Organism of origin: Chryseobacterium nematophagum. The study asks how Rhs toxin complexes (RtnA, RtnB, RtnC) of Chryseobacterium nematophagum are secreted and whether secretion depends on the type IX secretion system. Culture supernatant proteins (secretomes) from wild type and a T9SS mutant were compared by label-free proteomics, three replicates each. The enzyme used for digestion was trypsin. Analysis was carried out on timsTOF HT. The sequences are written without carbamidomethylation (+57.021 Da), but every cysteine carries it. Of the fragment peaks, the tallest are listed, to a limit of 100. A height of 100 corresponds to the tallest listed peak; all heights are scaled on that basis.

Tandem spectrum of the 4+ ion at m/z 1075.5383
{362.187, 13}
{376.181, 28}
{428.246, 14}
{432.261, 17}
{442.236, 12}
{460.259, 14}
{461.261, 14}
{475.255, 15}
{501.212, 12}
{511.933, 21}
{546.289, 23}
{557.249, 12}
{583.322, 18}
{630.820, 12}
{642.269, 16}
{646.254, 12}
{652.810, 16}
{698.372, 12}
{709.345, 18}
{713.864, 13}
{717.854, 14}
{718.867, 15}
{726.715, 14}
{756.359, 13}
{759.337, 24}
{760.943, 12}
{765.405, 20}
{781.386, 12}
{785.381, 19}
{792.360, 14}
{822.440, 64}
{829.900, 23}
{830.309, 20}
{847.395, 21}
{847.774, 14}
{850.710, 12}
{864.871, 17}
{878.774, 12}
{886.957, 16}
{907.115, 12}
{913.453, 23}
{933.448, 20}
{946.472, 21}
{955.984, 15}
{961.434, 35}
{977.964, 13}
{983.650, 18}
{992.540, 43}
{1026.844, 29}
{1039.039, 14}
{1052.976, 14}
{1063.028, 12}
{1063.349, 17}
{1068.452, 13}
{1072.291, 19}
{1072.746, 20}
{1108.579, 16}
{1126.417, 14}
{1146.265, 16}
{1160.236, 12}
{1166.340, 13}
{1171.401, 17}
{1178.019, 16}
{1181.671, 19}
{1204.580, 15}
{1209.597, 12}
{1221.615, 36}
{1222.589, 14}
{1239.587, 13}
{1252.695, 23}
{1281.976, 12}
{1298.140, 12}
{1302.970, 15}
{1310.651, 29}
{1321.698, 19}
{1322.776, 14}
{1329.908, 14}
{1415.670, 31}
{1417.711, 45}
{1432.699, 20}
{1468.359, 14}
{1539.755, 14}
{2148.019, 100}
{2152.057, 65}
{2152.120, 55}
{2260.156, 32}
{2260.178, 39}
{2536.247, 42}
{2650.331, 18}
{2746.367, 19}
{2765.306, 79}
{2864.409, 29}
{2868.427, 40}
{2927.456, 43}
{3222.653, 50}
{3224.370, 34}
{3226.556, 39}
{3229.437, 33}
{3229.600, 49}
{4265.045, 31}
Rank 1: VFNVSDNANPSLISEAIFNKVEFNDVNVDNGILYAVGGDK isolated at M+1 (0.40) or VFNVSDNANPSLISEAIFNKVEFN[Deamidated]DVNVDNGILYAVGGDK (0.15) or VFNVSDNANPSLISEAIFN[Deamidated]KVEFNDVNVDNGILYAVGGDK (0.10) or VFNVSDNANPSLISEAIFNKVEFNDVNVDN[Deamidated]GILYAVGGDK (0.10)
Explained peaks (top candidate): 376.181 [y4] | 432.261 [a4] | 460.259 [b4] | 475.255 [y5] | 546.289 [y6] | 709.345 [y7] | 717.854 [y14^2] | 759.337 [b7-NH3] | 822.440 [y8] | 847.395 [b8] | 933.448 [a9] | 946.472 [y18-H2O^2] | 961.434 [b9] | 992.540 [y10] | 1204.580 [y12-NH3] | 1221.615 [y12] | 1417.711 [y14-NH3] | 1432.699 [b26^2] | 2260.156 [b21] | 2536.247 [b23] | 2650.331 [b24] | 2765.306 [b25] | 2864.409 [b26] | 2927.456 [y27] | 3222.653 [y30-H2O]